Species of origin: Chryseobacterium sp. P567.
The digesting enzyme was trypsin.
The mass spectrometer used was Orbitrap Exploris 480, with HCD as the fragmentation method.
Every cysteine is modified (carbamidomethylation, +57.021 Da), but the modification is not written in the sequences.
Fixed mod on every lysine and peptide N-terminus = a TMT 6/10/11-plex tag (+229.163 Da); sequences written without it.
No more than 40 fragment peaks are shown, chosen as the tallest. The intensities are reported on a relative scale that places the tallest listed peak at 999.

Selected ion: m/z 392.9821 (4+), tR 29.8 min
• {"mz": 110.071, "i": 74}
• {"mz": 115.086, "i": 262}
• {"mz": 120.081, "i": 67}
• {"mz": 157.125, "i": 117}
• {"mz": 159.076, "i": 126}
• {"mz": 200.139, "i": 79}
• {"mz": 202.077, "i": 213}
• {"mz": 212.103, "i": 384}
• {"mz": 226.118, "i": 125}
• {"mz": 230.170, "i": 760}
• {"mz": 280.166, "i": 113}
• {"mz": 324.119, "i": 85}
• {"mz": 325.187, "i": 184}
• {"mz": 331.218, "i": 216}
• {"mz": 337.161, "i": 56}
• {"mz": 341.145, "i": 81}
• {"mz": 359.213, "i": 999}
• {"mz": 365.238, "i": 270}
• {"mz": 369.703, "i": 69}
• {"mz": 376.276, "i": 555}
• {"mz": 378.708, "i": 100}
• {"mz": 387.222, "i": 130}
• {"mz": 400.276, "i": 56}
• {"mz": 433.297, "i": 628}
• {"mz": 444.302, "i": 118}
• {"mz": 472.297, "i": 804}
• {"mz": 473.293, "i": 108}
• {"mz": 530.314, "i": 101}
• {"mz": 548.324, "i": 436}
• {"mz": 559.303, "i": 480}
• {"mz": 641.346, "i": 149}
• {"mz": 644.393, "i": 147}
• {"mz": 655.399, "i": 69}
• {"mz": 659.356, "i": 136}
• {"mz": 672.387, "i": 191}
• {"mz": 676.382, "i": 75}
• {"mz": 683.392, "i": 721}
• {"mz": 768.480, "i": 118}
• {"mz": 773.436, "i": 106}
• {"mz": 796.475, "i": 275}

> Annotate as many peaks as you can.
376.276	y(1)
433.297	y(2)
548.324	y(3)
676.382	y(4)
773.436	y(5)
387.222	y(5)²⁺
359.213	b(1)
472.297	b(2)
683.392	b(4)
796.475	b(5)
530.314	y(3)-H2O
659.356	y(4)-NH3
378.708	y(5)-NH3²⁺
331.218	a(1)
444.302	a(2)
655.399	a(4)
768.480	a(5)
212.103	internal PN
226.118	internal PQ
325.187	internal LPN
341.145	internal PQD
230.170	tag ion

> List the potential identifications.
ELPNLPQDGK
Confidence: high

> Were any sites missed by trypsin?
Missed cleavages: none.

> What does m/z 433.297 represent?
You are looking at y(2) at m/z 433.297, which corresponds to the last 2 residues (GK), charge 1+.